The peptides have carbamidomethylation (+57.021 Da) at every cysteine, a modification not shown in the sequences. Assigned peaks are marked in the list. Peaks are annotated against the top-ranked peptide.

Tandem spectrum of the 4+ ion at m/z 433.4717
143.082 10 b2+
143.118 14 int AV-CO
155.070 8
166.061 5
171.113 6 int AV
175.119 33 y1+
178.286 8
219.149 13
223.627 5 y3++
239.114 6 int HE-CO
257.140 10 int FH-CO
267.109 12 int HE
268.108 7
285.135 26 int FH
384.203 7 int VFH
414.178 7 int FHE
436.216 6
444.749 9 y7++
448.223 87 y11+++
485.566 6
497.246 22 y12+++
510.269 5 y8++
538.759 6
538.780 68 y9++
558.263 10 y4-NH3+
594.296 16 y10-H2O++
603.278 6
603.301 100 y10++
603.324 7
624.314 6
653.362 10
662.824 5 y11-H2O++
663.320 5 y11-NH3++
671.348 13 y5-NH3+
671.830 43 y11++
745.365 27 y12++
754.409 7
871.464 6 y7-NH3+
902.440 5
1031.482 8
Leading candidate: AAVFHEGMSIIERDR (99%)
PTMs: none | Calculated monoisotopic mass: 1729.8570 Da | Error: +0.4 ppm | Intensity explained: 83% | Backbone bonds with an ion: 9 of 14 | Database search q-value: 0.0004 | Taxon: Escherichia coli | Measured neutral mass: 1729.858 Da

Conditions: The sample originates from Escherichia coli. Experimental condition: run type: fraction series; strain: K12; material: affinity pull-down eluate from cell lysate; genotype: SPA-tagged nusG; treatment: anti-FLAG pull-down, bait NusG; extract: sulfo-SDA crosslinked tryptic peptides, peptide size exclusion fraction; fraction: SEC fraction 10. The proteins underwent trypsin digestion. The measurements were made on Orbitrap Fusion Lumos.